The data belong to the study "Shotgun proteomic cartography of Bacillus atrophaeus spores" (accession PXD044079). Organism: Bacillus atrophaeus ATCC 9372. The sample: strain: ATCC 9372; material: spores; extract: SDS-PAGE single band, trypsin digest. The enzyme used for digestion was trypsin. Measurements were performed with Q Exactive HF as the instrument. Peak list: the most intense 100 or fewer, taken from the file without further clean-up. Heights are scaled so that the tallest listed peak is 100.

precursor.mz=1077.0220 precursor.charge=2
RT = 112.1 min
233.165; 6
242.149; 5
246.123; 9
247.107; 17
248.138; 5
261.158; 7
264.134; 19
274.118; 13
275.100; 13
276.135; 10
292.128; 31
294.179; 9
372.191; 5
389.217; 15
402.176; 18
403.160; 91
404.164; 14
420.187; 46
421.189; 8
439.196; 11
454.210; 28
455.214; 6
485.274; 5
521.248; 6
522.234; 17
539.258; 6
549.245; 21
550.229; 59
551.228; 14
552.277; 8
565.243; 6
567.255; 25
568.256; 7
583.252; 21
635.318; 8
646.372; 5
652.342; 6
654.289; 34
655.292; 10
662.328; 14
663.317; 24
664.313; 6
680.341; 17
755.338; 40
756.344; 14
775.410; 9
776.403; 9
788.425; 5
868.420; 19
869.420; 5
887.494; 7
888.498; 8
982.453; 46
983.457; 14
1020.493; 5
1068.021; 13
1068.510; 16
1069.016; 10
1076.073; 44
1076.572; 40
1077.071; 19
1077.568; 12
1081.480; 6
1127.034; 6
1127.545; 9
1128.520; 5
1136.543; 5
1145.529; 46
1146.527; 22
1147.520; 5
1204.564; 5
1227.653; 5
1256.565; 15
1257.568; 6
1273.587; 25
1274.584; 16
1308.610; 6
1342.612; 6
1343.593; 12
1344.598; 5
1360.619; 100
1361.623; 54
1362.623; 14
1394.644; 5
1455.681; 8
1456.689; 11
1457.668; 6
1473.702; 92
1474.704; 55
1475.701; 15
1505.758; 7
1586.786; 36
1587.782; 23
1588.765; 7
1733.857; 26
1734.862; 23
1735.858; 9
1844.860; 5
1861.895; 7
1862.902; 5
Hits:
#1 QYQFILSQYNLTAEC(cam)FK, probability 0.99
Modifications: carbamidomethylation on C15
Molecular formula: C99H145N23O29S
Monoisotopic mass: 2152.0299 Da
Precursor mass error: -0.2 ppm
Explained intensity: 83%
Bond coverage: 14 of 16
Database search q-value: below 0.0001
Measured neutral mass: 2152.029 Da
Order taken from the database: Q1-Y2, F16-K17
Fragment matches: internal FI-CO at 233.17 | internal QF-CO at 248.14 | internal FI at 261.16 | a2 at 264.13 | b2-H2O at 274.12 | b2-NH3 at 275.10 | internal QF at 276.14 | b2 at 292.13 | y2 at 294.18 | internal QFI at 389.22 | b3-H2O at 402.18 | b3-NH3 at 403.16 | b3-NH3+i at 404.16 | b3 at 420.19 | b3+i at 421.19 | internal YQF at 439.20 | y3 at 454.21 | y3+i at 455.21 | a4 at 539.26 | b4-H2O at 549.25 | b4-NH3 at 550.23 | b4-NH3+i at 551.23 | internal YQFI at 552.28 | y4-H2O at 565.24 | b4 at 567.26 | b4+i at 568.26 | y4 at 583.25 | a5 at 652.34 | y5 at 654.29 | y5+i at 655.29 | b5-H2O at 662.33 | b5-NH3 at 663.32 | b5 at 680.34 | y6 at 755.34 | y6+i at 756.34 | b6-H2O at 775.41 | b6-NH3 at 776.40 | y7 at 868.42 | y7+i at 869.42 | y8 at 982.45 | y8+i at 983.46 | p-H2O²⁺ at 1068.02 | p-NH3²⁺ at 1068.51 | p-NH3²⁺+i at 1069.02 | y9 at 1145.53 | y9+i at 1146.53 | y10-NH3 at 1256.57 | y10-NH3+i at 1257.57 | y10 at 1273.59 | y10+i at 1274.58 | y11-H2O at 1342.61 | y11-NH3 at 1343.59 | y11-NH3+i at 1344.60 | y11 at 1360.62 | y11+i at 1361.62 | y11+2i at 1362.62 | y12-H2O at 1455.68 | y12-NH3 at 1456.69 | y12 at 1473.70 | y12+i at 1474.70 | y12+2i at 1475.70 | y13 at 1586.79 | y13+i at 1587.78 | y14 at 1733.86 | y14+i at 1734.86 | y14+2i at 1735.86 | y15-NH3 at 1844.86 | y15 at 1861.90 | y15+i at 1862.90